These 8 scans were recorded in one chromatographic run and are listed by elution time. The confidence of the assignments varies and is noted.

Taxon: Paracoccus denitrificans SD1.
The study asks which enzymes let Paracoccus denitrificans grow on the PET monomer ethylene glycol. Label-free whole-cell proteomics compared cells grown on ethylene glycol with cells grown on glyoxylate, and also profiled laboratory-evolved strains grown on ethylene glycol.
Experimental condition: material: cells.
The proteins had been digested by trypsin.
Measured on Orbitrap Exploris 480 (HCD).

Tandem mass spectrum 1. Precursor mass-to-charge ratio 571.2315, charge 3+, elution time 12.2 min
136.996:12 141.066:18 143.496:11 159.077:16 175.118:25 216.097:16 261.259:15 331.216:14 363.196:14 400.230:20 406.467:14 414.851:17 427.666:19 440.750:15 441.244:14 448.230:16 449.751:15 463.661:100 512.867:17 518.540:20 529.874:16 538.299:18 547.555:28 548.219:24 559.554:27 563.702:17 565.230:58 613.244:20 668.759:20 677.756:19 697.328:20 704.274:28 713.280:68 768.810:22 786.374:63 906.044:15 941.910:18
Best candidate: ASQAEAGTGDAEGEAGPR + a calcium ion in place of two protons (+37.947 Da) (site open) (confidence 40%)
Observed mass: 1710.673 Da
Peak identities: [(141.066, "b(2)-H2O"), (159.077, "b(2)"), (175.118, "y(1)"), (216.097, "internal-SQ"), (400.230, "y(4)"), (518.540, "y(16)³⁺"), (547.555, "y(17)³⁺"), (565.230, "p-H2O³⁺"), (613.244, "y(13)²⁺"), (668.759, "y(14)-H2O²⁺"), (677.756, "y(14)²⁺"), (697.328, "y(7)-H2O"), (704.274, "y(15)-H2O²⁺"), (713.280, "y(15)²⁺"), (786.374, "y(8)")]

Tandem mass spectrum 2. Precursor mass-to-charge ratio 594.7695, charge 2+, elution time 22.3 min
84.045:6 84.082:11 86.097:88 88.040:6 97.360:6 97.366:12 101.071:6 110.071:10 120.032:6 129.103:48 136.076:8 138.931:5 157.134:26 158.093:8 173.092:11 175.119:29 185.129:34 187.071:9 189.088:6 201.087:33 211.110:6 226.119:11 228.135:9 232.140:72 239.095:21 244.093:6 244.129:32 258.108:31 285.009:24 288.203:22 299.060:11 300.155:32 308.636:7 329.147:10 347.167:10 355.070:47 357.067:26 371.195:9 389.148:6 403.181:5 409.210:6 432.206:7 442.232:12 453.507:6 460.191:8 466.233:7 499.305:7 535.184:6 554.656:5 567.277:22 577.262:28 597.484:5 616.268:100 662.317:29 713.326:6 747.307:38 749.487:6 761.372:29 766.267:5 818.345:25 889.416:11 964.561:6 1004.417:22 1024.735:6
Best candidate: LADAAMPGDN(+0.98)GR (confidence 99%)
Elemental formula: C47H77N15O19S
Monoisotopic mass: 1187.5241 Da
Share of listed intensity explained: 49%
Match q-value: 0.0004
Observed mass: 1187.524 Da
Order not shown by the fragments: L1-A2, P7-D9
Peak identities: [(86.097, "imm L/I"), (88.040, "imm D"), (157.134, "a(2)"), (158.093, "y(1)-NH3"), (175.119, "y(1)"), (185.129, "b(2)"), (187.071, "internal-AD"), (232.140, "y(2)"), (258.108, "internal-ADA"), (300.155, "b(3)"), (308.636, "y(6)²⁺"), (329.147, "internal-ADAA"), (347.167, "y(3)"), (371.195, "b(4)"), (389.148, "internal-DAAM"), (442.232, "b(5)"), (616.268, "y(6)"), (747.307, "y(7)"), (818.345, "y(8)"), (1004.417, "y(10)")]

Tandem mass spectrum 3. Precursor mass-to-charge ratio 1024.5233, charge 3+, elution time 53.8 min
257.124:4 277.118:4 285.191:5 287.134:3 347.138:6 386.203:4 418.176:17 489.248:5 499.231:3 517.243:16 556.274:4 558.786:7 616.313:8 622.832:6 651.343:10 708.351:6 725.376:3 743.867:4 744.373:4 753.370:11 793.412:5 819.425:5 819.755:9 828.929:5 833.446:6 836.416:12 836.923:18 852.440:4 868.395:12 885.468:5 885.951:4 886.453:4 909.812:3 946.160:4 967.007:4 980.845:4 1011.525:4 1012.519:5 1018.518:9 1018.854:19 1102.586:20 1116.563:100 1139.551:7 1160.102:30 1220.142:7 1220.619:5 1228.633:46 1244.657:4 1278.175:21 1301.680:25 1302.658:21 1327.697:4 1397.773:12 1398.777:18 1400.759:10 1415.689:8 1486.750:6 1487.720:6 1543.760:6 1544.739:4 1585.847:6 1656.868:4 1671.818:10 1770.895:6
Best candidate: MSQAVVHN(+0.98)GTIYLAGQVGKPGETVTQQTR (confidence 99%)
Elemental formula: C131H215N39O44S
Monoisotopic mass: 3070.5506 Da
Share of listed intensity explained: 82%
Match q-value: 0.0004
Observed mass: 3070.548 Da
Order not shown by the fragments: S2-Q3, G9-I11, P20-E22, T23-R29
Peak identities: [(257.124, "internal-QQ"), (285.191, "internal-VGK"), (287.134, "internal-SQA"), (347.138, "b(3)"), (386.203, "internal-SQAV"), (418.176, "b(4)"), (489.248, "a(5)"), (499.231, "b(5)-H2O"), (517.243, "b(5)"), (558.786, "y(10)²⁺"), (616.313, "b(6)"), (622.832, "y(11)²⁺"), (651.343, "y(12)²⁺"), (708.351, "b(13)²⁺"), (725.376, "a(7)"), (743.867, "b(14)²⁺"), (744.373, "b(14)²⁺ M+1"), (753.370, "b(7)"), (793.412, "y(15)²⁺"), (828.929, "y(16)²⁺"), (833.446, "y(7)"), (836.416, "b(16)²⁺"), (836.923, "b(16)²⁺ M+1"), (868.395, "b(8)"), (885.468, "y(17)²⁺"), (885.951, "b(17)²⁺"), (886.453, "b(17)²⁺ M+1"), (967.007, "y(18)²⁺"), (980.845, "y(28)³⁺"), (1018.518, "p-H2O³⁺"), (1018.854, "p-NH3³⁺"), (1102.586, "y(21)²⁺"), (1116.563, "y(10)"), (1139.551, "b(11)"), (1160.102, "y(22)²⁺"), (1228.633, "y(23)²⁺"), (1244.657, "y(11)"), (1278.175, "y(24)²⁺"), (1301.680, "y(12)"), (1327.697, "y(25)²⁺"), (1400.759, "y(13)"), (1415.689, "b(13)"), (1486.750, "b(14)"), (1543.760, "b(15)"), (1585.847, "y(15)"), (1656.868, "y(16)"), (1671.818, "b(16)"), (1770.895, "b(17)")]

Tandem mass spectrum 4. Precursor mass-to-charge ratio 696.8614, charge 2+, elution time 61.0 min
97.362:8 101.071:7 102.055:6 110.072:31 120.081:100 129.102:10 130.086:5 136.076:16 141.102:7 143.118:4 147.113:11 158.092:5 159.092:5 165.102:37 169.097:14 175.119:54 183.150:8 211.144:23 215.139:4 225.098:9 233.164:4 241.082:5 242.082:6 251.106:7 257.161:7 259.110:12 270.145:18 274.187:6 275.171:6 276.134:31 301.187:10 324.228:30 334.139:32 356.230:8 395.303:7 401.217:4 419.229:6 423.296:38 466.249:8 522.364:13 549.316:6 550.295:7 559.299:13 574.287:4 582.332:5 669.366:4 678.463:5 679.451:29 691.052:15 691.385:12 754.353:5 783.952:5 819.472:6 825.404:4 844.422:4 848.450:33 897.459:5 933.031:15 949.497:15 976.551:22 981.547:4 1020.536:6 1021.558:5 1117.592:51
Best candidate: FQPATPTFLN(+0.98)AGK (confidence 95%)
Elemental formula: C65H97N15O19
Monoisotopic mass: 1391.7085 Da
Share of listed intensity explained: 38%
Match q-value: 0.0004
Observed mass: 1391.708 Da
Order not shown by the fragments: F1-Q2, P6-N10, A11-G12
Peak identities: [(101.071, "imm Q"), (120.081, "imm F"), (129.102, "y(1)-H2O"), (130.086, "y(1)-NH3"), (147.113, "y(1)"), (257.161, "y(3)-H2O"), (259.110, "b(2)-NH3"), (270.145, "internal-PAT"), (275.171, "y(3)"), (276.134, "b(2)"), (466.249, "y(9)-H2O²⁺"), (550.295, "y(11)-H2O²⁺"), (559.299, "y(11)²⁺"), (574.287, "internal-PTFLN(+0.98)"), (848.450, "y(8)"), (949.497, "y(9)"), (1020.536, "y(10)"), (1117.592, "y(11)")]

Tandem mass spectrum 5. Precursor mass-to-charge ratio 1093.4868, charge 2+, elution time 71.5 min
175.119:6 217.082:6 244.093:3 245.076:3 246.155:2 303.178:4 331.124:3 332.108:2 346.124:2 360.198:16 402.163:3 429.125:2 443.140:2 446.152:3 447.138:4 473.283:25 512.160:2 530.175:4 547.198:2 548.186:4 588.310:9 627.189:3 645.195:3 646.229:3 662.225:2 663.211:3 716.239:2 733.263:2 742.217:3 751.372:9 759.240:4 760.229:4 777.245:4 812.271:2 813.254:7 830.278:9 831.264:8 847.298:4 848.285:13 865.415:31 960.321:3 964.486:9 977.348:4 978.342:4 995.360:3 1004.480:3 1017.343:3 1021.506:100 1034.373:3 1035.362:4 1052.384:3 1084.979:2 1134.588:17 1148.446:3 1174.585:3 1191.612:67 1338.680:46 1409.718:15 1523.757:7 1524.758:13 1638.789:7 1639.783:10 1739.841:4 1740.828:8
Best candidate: DSN(+0.98)ETDNAFGIGVNYDLGGAR (confidence 90%)
Elemental formula: C91H136N26O37
Monoisotopic mass: 2184.9560 Da
Share of listed intensity explained: 90%
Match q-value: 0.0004
Observed mass: 2184.959 Da
Order not shown by the fragments: D1-E4
Peak identities: [(175.119, "y(1)"), (217.082, "internal-TD"), (245.076, "internal-N(+0.98)E"), (246.155, "y(2)"), (303.178, "y(3)"), (331.124, "internal-TDN"), (332.108, "internal-SN(+0.98)E"), (346.124, "internal-N(+0.98)ET"), (360.198, "y(4)"), (402.163, "internal-TDNA"), (429.125, "b(4)-H2O"), (447.138, "b(4)"), (473.283, "y(5)"), (530.175, "b(5)-H2O"), (548.186, "b(5)"), (588.310, "y(6)"), (645.195, "b(6)-H2O"), (663.211, "b(6)"), (751.372, "y(7)"), (759.240, "b(7)-H2O"), (760.229, "b(7)-NH3"), (777.245, "b(7)"), (830.278, "b(8)-H2O"), (831.264, "b(8)-NH3"), (848.285, "b(8)"), (865.415, "y(8)"), (964.486, "y(9)"), (977.348, "b(9)-H2O"), (978.342, "b(9)-NH3"), (995.360, "b(9)"), (1004.480, "y(10)-NH3"), (1021.506, "y(10)"), (1034.373, "b(10)-H2O"), (1035.362, "b(10)-NH3"), (1052.384, "b(10)"), (1084.979, "p-NH3²⁺"), (1134.588, "y(11)"), (1148.446, "b(11)-NH3"), (1174.585, "y(12)-NH3"), (1191.612, "y(12)"), (1338.680, "y(13)"), (1409.718, "y(14)"), (1523.757, "y(15)"), (1524.758, "y(15) M+1"), (1638.789, "y(16)"), (1639.783, "y(16) M+1"), (1739.841, "y(17)")]

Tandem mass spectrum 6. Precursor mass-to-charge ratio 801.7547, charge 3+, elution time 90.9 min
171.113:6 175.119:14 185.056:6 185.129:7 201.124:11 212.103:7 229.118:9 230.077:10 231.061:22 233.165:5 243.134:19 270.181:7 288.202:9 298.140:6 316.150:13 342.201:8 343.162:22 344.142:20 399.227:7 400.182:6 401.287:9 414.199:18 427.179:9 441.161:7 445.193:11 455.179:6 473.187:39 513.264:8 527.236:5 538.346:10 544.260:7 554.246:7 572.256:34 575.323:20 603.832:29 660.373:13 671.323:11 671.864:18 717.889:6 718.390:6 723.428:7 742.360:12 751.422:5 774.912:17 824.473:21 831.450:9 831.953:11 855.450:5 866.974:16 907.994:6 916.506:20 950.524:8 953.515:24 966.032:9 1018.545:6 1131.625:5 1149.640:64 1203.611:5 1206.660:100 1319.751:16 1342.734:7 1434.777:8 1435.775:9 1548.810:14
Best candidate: N(+0.98)DIEVVAINDLGPVETNAHLLR (confidence 95%)
Elemental formula: C104H171N29O36
Monoisotopic mass: 2402.2442 Da
Share of listed intensity explained: 88%
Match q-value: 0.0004
Observed mass: 2402.242 Da
Order not shown by the fragments: N1-D2, P13-V14, N17-A18
Peak identities: [(171.113, "internal-VA"), (175.119, "y(1)"), (185.129, "internal-AI"), (201.124, "internal-DI-CO"), (229.118, "internal-DI"), (230.077, "internal-ND"), (231.061, "b(2)"), (243.134, "internal-IE"), (270.181, "internal-VVA"), (288.202, "y(2)"), (316.150, "a(3)"), (342.201, "internal-IEV"), (343.162, "internal-IND"), (344.142, "b(3)"), (399.227, "internal-EVVA"), (400.182, "internal-NDLG"), (401.287, "y(3)"), (414.199, "internal-AIND"), (445.193, "a(4)"), (455.179, "b(4)-H2O"), (473.187, "b(4)"), (538.346, "y(4)"), (544.260, "a(5)"), (554.246, "b(5)-H2O"), (572.256, "b(5)"), (575.323, "y(10)²⁺"), (603.832, "y(11)²⁺"), (660.373, "y(12)²⁺"), (671.323, "b(6)"), (717.889, "y(13)²⁺"), (718.390, "y(13)²⁺ M+1"), (723.428, "y(6)"), (742.360, "b(7)"), (774.912, "y(14)²⁺"), (824.473, "y(7)"), (831.450, "y(15)²⁺"), (831.953, "y(15)²⁺ M+1"), (855.450, "b(8)"), (866.974, "y(16)²⁺"), (907.994, "y(17)-NH3²⁺"), (916.506, "y(17)²⁺"), (953.515, "y(8)"), (966.032, "y(18)²⁺"), (1131.625, "y(10)-H2O"), (1149.640, "y(10)"), (1206.660, "y(11)"), (1319.751, "y(12)"), (1434.777, "y(13)"), (1435.775, "y(13) M+1"), (1548.810, "y(14)")]

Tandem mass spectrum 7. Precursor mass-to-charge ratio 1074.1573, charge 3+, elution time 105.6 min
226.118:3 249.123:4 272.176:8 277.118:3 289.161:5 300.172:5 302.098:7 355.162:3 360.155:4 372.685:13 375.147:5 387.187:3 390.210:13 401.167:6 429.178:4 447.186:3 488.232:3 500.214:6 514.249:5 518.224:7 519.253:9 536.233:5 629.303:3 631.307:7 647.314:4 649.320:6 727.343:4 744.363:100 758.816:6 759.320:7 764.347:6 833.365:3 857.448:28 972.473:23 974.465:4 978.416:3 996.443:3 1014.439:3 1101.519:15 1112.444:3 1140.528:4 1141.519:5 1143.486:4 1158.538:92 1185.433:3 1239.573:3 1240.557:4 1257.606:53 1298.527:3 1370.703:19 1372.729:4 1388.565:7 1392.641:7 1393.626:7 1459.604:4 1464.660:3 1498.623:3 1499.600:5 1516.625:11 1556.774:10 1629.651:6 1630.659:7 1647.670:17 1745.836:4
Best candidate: EFTSALDSYENMAGMW(+15.99)IVGEDLPQETNR picked at isotope +1 (confidence 65%) / EFTSALDSYENMAGM(+15.99)WIVGEDLPQETNR picked at isotope +1 (confidence 25%)
These differ only in where the modification sits.
Observed mass: 3219.450 Da (M+1 peak)
Peak identities for the first candidate: [(226.118, "internal-PQ"), (249.123, "a(2)"), (277.118, "b(2)"), (289.161, "y(2)"), (302.098, "internal-GED"), (355.162, "internal-PQE"), (360.155, "b(3)-H2O"), (372.685, "y(6)²⁺"), (387.187, "internal-SALD"), (390.210, "y(3)"), (401.167, "internal-VGED"), (447.186, "b(4)-H2O"), (518.224, "b(5)-H2O"), (519.253, "y(4)"), (536.233, "b(5)"), (629.303, "y(11)²⁺"), (631.307, "b(6)-H2O"), (647.314, "y(5)"), (649.320, "b(6)"), (727.343, "y(6)-NH3"), (744.363, "y(6)"), (764.347, "b(7)"), (833.365, "b(8)-H2O"), (857.448, "y(7)"), (972.473, "y(8)"), (1014.439, "b(9)"), (1101.519, "y(9)"), (1140.528, "y(10)-H2O"), (1141.519, "y(10)-NH3"), (1143.486, "b(10)"), (1158.538, "y(10)"), (1257.606, "y(11)"), (1388.565, "b(12)"), (1459.604, "b(13)"), (1498.623, "b(14)-H2O"), (1499.600, "b(14)-NH3"), (1516.625, "b(14)"), (1629.651, "b(15)-H2O"), (1630.659, "b(15)-H2O M+1"), (1647.670, "b(15)")]

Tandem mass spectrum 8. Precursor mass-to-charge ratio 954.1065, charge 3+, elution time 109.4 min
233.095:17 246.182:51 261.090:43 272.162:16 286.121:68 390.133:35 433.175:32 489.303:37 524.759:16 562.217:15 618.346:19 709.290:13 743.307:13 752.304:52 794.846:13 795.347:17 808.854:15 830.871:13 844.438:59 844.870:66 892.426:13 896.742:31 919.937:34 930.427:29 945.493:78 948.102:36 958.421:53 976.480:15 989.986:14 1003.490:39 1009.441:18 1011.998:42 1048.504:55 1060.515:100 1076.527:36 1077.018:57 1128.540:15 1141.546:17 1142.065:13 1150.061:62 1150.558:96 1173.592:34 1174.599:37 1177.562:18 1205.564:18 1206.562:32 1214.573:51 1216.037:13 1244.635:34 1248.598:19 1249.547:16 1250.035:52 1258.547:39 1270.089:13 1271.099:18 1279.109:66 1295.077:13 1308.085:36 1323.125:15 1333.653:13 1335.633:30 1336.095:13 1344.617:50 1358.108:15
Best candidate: ATMEEFEALLNESLAIDTPEEGSVVK with a calcium ion in place of two protons (+37.947 Da) (unlocalised) (confidence 90%)
Observed mass: 2859.298 Da
Peak identities: [(233.095, "internal-TM"), (246.182, "y(2)"), (261.090, "internal-ME"), (272.162, "internal-SLA"), (286.121, "b(3)-H2O"), (390.133, "internal-MEE"), (433.175, "b(4)"), (489.303, "y(5)"), (562.217, "b(5)"), (618.346, "y(6)"), (709.290, "b(6)"), (844.438, "y(8)"), (896.742, "y(24)³⁺"), (919.937, "y(17)²⁺"), (930.427, "y(25)³⁺"), (945.493, "y(9)"), (948.102, "p-H2O³⁺"), (976.480, "y(18)²⁺"), (1003.490, "y(19)-NH3²⁺"), (1011.998, "y(19)²⁺"), (1060.515, "y(10)"), (1076.527, "y(20)²⁺"), (1141.546, "y(21)-NH3²⁺"), (1150.061, "y(21)²⁺"), (1150.558, "y(21)²⁺ M+1"), (1173.592, "y(11)"), (1174.599, "y(11) M+1"), (1205.564, "y(22)-H2O²⁺"), (1214.573, "y(22)²⁺"), (1244.635, "y(12)"), (1270.089, "y(23)-H2O²⁺"), (1336.095, "y(24)-NH3²⁺"), (1344.617, "y(24)²⁺")]